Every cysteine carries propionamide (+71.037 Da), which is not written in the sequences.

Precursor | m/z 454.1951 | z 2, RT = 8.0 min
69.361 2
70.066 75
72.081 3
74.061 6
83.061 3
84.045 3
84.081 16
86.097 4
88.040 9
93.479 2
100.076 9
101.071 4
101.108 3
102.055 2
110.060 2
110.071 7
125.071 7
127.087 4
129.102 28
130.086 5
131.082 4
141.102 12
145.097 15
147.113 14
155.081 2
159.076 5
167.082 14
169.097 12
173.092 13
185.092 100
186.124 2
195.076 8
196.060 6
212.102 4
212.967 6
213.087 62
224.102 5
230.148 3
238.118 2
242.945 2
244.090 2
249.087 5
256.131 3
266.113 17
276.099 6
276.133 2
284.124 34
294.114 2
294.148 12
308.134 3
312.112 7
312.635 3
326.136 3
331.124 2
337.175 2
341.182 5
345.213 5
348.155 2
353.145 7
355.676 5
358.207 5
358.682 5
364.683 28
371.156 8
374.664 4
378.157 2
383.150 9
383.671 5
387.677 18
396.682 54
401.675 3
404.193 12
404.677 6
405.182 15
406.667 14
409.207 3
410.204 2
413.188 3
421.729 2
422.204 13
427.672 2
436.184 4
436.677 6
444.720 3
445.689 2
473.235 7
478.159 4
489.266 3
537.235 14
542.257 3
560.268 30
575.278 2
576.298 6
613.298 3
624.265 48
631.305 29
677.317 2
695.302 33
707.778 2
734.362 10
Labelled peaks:
- 147.113: y1 +K
- 294.148: y2 +M(ox)
- 422.204: y3 +Q
- 537.235: y4 +D
- 624.265: y5 +S
- 312.635: y5^2+
- 695.302: y6 +A
- 348.155: y6^2+
- 396.682: y7^2+ +P
- 213.087: b2 +DP
- 284.124: b3 +A
- 371.156: b4 +S
- 129.102: y1-H2O
- 130.086: y1-NH3
- 230.148: y2-CH4SO
- 358.207: y3-CH4SO
- 405.182: y3-NH3
- 473.235: y4-CH4SO
- 560.268: y5-CH4SO
- 631.305: y6-CH4SO
- 364.683: y7-CH4SO^2+
- 387.677: y7-H2O^2+
- 195.076: b2-H2O
- 266.113: b3-H2O
- 353.145: b4-H2O
- 88.040: a1
- 185.092: a2
- 256.131: a3
- 131.082: AS-CO internal
- 141.102: PA-CO internal
- 159.076: AS internal
- 169.097: PA internal
- 276.099: QM(ox) internal
- 331.124: SDQ internal
- 478.159: SDQM(ox) internal
- 70.066: imm P
- 84.045: imm Q-NH3
- 84.081: imm K-NH3
- 101.071: imm Q
- 101.108: imm K
Likeliest peptide: DPASDQM(ox)K
Chance of being right: 99%
Chemical formula: C35H58N10O16S
Cleavages seen: 7 of 7
From protein: Catalase (CAT, P00432)
Residues: 6-13
Stretches of unproven order: none

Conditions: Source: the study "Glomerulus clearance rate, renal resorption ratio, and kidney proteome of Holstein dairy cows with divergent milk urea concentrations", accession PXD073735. Organism of origin: Bos taurus. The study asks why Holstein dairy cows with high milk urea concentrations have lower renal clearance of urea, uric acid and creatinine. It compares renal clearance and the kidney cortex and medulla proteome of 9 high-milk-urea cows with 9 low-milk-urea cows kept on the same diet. Experimental condition: strain: German Holstein; material: kidney cortex and medulla; medium: total mixed ration, 15% crude protein. Cleavage enzyme: trypsin. Mass spectrometer used: Q Exactive HF.